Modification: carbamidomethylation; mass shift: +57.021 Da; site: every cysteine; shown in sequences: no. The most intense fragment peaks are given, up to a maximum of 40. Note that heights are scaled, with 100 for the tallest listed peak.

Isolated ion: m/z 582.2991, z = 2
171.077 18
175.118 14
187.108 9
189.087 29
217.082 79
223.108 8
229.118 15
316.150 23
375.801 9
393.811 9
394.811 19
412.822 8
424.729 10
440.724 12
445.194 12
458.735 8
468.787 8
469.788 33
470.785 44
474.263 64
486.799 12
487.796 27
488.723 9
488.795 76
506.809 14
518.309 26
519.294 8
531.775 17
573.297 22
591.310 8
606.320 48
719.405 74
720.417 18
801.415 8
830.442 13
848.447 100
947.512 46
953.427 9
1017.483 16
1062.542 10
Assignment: TDVELSRSEK
Confidence in the match: 99%
Mods: none; Elemental formula: C47H82N14O20; Monoisotopic mass: 1162.5830 Da; Intensity explained: 60%; Stretches of unproven order: S8-E9
Marked peaks: y7 (848.45), b2 (217.08), y6 (719.41), y8(2+) (474.26), y5 (606.32), y8 (947.51), a2 (189.09), b3 (316.15), prec-H2O(2+) (573.30), y9(2+) (531.78), b9 (1017.48), VE internal (229.12), y7-H2O (830.44), b4 (445.19), y7(2+) (424.73), y9 (1062.54), b7 (801.42), y4 (519.29)

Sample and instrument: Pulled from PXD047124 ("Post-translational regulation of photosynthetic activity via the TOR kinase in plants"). Organism(s): Nicotiana benthamiana. Experimental condition: material: leaf; treatment: AZD-8055 (TOR inhibitor); dose: 10 µM. Proteins were proteolysed with trypsin. Instrument and fragmentation method: Q Exactive, HCD.